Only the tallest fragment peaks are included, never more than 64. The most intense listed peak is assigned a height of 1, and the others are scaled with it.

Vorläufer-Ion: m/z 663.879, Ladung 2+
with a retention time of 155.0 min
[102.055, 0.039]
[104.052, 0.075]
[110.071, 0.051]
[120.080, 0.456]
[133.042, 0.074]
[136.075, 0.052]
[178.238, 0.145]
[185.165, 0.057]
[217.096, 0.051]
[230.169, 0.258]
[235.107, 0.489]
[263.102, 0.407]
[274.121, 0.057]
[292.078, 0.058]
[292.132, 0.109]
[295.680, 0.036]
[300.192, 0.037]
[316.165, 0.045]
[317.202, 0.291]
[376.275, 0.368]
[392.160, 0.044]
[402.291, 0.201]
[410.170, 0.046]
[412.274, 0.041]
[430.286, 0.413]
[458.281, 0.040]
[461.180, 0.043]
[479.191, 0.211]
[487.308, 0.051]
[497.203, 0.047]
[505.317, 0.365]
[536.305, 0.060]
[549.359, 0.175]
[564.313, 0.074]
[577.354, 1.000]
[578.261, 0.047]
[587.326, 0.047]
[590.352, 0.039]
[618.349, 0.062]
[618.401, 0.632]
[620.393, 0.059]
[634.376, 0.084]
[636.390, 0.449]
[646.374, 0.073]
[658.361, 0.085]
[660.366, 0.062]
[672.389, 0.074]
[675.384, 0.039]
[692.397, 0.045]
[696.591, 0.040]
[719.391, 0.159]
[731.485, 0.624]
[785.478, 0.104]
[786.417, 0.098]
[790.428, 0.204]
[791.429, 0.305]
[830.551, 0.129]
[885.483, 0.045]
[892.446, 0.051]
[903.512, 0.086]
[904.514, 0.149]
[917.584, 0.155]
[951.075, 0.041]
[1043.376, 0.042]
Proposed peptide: DFFSVILEK[TMT6plex]
P(correct): 0.99
Modifications: a TMT 6/10/11-plex tag on K9
Chemical formula: C61[13C]4H100N11[15N]O17
Theoretical neutral mass: 1325.7434 Da
Intensity explained: 44%
Cleavages seen: 7 of 8
Order not fixed by the main ion series: D1-F2
Labelled peaks: 376.275 is y1; 505.317 is y2; 618.401 is y3; 731.485 is y4; 830.551 is y5; 917.584 is y6; 263.102 is b2; 410.170 is b3; 497.203 is b4; 487.308 is y2-H2O; 392.160 is b3-H2O; 479.191 is b4-H2O; 578.261 is b5-H2O; 235.107 is a2; 300.192 is SVI internal; 102.055 is imm(E); 120.080 is imm(F); 230.169 is cleaved tag

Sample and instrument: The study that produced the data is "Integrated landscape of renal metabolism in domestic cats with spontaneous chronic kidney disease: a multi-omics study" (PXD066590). Origin (species): Felis catus. Sample details: material: kidney cortex. Digest: trypsin. Run on Orbitrap Fusion Lumos.